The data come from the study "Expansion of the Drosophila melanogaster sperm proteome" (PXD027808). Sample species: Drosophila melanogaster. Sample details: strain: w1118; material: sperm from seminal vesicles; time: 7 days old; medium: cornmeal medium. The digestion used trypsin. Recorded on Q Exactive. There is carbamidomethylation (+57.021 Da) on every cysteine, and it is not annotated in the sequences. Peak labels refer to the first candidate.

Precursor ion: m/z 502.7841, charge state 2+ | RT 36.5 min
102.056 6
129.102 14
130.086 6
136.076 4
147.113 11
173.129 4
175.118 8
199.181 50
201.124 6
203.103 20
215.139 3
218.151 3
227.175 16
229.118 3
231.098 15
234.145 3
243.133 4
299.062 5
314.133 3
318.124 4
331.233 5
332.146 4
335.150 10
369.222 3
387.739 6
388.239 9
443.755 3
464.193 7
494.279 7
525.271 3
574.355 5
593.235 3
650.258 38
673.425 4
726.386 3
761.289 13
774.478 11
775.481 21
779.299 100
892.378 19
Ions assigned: y1+ +K (147.113); y2+ +A (218.151); y3+ +L (331.233); y5+ +KD (574.355); y6+ +V (673.425); y7+ +T (774.478); y7++ (387.739); b2+ +TE (231.098); b3+ +T (332.146); y1-H2O+ (129.102); y1-NH3+ (130.086); y2-NH3+ (201.124); y8-NH3++ (443.755); b3-H2O+ (314.133); a2+ (203.103); parent-NH3++ (494.279); immonium E (102.056)
Putative peptide: TETVKDLAK
Estimated probability: 99%
Other candidates: none
Precursor mass error: -1.3 ppm
Matched intensity: 28%
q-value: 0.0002
Taxon: Drosophila melanogaster
Residues the ladder does not order: T1-E2, K5-D6
Likely interfering peptide: LLEGEECR, 2+, precursor 503.24. Ions: y1+ (175.118); b2+ (227.175); y2+ (335.150); y3+ (464.193); y4+ (593.235); y5+ (650.258); y6+ (779.299); y7+ (892.378)